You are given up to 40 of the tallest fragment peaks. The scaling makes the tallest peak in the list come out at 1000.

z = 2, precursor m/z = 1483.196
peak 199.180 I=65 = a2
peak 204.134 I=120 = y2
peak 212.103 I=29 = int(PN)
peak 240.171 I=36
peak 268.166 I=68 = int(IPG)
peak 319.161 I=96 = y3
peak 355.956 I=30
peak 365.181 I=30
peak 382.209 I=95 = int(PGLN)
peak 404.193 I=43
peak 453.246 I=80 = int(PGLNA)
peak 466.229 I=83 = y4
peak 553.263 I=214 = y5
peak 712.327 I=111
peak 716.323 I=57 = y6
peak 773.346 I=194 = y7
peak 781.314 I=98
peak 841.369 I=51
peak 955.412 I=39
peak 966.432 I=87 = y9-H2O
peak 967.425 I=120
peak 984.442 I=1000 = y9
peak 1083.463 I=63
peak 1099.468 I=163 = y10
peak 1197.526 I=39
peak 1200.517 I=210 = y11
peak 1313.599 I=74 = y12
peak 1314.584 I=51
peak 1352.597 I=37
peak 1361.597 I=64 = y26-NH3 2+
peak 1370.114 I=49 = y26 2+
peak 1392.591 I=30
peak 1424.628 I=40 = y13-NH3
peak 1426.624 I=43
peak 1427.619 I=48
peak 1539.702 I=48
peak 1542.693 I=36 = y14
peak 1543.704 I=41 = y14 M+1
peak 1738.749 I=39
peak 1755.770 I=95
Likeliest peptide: IIPGLNAGSDENQNTQITDPNGYSFDGK - fairly confident
Calculated monoisotopic mass: 2964.3737 Da
Backbone bonds with an ion: 12 of 27
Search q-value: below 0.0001
Taxon: Flavobacterium johnsoniae
Neutral mass: 2964.377 Da
Order taken from the database: P3-N14, T15-Q16, P20-N21, G27-K28

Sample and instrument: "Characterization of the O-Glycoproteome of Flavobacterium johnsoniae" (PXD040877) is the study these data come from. This one is from Flavobacterium johnsoniae UW101. Sample details: strain: UW101; extract: SDS-PAGE gel bands, trypsin digest. The digesting enzyme was trypsin. Source instrument: Orbitrap Fusion Lumos.